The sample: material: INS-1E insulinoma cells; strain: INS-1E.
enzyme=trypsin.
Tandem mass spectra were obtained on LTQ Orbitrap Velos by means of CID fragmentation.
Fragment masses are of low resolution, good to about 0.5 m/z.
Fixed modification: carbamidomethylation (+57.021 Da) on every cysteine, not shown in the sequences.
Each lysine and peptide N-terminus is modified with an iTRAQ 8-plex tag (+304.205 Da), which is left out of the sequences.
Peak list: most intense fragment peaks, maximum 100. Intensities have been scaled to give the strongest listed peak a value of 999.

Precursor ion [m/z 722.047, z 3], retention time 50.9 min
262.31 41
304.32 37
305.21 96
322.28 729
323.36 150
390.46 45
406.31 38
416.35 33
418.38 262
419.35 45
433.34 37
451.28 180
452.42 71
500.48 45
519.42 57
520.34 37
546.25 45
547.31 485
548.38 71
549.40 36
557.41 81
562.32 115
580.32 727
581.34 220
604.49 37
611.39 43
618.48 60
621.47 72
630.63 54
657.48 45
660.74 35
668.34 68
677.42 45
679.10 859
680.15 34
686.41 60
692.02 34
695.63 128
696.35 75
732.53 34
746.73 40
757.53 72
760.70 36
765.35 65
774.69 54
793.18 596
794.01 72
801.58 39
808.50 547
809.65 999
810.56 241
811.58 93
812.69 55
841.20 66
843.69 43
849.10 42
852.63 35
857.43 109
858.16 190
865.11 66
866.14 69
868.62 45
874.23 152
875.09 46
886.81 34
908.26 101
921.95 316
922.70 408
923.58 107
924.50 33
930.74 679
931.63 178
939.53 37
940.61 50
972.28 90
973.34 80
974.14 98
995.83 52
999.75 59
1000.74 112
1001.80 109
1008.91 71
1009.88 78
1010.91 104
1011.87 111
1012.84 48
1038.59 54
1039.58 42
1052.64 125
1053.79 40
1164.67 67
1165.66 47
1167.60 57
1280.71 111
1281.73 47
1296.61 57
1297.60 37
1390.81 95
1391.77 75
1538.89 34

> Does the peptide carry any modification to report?
The answer is no.

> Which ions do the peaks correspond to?
  305.21 y2-NH3
  322.28 y2
  390.46 a1
  418.38 b1
  419.35 b1 iso1
  433.34 y3-H2O
  451.28 y3
  452.42 y3 iso1
  519.42 a2
  547.31 b2
  557.41 b7²⁺
  562.32 y4-H2O
  580.32 y4
  581.34 y4 iso1
  618.48 b3
  621.47 b8²⁺
  677.42 y5-H2O
  679.10 b9²⁺
  757.53 b4-NH3
  774.69 b4
  793.18 b11²⁺
  808.50 y6
  809.65 y13²⁺
  857.43 b12²⁺
  874.23 y14²⁺
  921.95 b13²⁺
  1000.74 b6
  1164.67 y9
  1165.66 y9 iso1
  1390.81 y11
  1391.77 y11 iso1

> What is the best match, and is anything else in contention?
LEARPELQDLDEEFR
Match confidence: almost certain
Could also be: none

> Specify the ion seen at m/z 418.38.
The identity of the m/z 418.38 peak is b1: the first residue (L), charge 1+.